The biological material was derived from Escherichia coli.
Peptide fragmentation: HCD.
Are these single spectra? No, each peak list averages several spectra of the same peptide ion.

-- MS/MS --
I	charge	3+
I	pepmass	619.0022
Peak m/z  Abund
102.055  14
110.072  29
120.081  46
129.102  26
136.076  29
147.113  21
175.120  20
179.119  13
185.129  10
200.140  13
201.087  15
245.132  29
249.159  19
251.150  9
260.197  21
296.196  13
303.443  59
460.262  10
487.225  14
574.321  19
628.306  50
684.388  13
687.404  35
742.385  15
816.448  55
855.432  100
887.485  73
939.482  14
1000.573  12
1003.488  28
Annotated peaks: 102.06 -> imm E, 129.10 -> y1-H2O, 147.11 -> y1, 185.13 -> internal IA, 201.09 -> internal AE, 260.20 -> y2, 574.32 -> y5, 628.31 -> b5, 687.40 -> y6, 816.45 -> y7, 855.43 -> b7, 887.49 -> y8, 1000.57 -> y9
Rank 1: DNREIINIAELNAELK
Confidence: 99%
Mods: none
Theoretical neutral mass: 1853.9847 Da
Explained intensity: 55%
Residues the ladder does not order: D1-I5, I6-N7, N12-E14